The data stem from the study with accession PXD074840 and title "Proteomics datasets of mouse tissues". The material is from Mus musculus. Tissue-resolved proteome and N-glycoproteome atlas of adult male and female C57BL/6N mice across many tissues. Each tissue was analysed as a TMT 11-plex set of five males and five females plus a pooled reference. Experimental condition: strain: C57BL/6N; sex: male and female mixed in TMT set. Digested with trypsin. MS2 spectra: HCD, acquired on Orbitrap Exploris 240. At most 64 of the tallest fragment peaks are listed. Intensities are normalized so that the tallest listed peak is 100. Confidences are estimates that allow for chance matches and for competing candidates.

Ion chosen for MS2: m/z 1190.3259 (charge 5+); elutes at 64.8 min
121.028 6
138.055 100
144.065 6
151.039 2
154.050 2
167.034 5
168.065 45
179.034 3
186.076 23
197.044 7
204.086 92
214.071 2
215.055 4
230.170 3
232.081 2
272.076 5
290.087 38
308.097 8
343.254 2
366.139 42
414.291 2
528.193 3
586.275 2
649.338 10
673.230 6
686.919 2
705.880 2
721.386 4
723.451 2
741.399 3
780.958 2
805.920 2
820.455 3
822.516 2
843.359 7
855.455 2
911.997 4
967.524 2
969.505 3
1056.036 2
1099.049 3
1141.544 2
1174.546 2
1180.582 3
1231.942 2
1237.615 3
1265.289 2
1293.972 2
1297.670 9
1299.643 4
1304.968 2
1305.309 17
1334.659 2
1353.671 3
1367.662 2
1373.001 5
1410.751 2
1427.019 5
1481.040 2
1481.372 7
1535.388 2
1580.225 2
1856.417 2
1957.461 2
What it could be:
1. [TMT6plex]-IANFSQSC[Carbamidomethyl]TLYSGDDLVEALPK[TMT6plex]PC[Carbamidomethyl]PGC[Carbamidomethyl]PR carrying about 2237 Da of N-glycan of unsettled composition (90%)
Matched peaks: 138.055 [HexNAc fragment] | 144.065 [HexNAc fragment] | 168.065 [HexNAc-2H2O] | 186.076 [HexNAc-H2O] | 204.086 [HexNAc] | 230.170 [intact tag] | 290.087 [NeuGc-H2O] | 308.097 [NeuGc] | 343.254 [b1] | 366.139 [HexHexNAc] | 414.291 [b2] | 528.193 [Hex2HexNAc] | 586.275 [y5] | 649.338 [y9^2] | 705.880 [y10^2] | 741.399 [y11^2] | 805.920 [y12^2] | 843.359 [y7] | 855.455 [y13^2] | 911.997 [y14^2] | 969.505 [y15^2] | 1099.049 [y18^2] | 1180.582 [y19^2] | 1237.615 [Y0^3] | 1297.670 [y9] | 1305.309 [Y1^3] | 1334.659 [b10-17] | 1367.662 [y22^2] | 1373.001 [Y2^3] | 1410.751 [y10] | 1427.019 [Y3^3] | 1481.040 [Y4^3] | 1481.372 [Y4^3+i] | 1957.461 [Y1^2]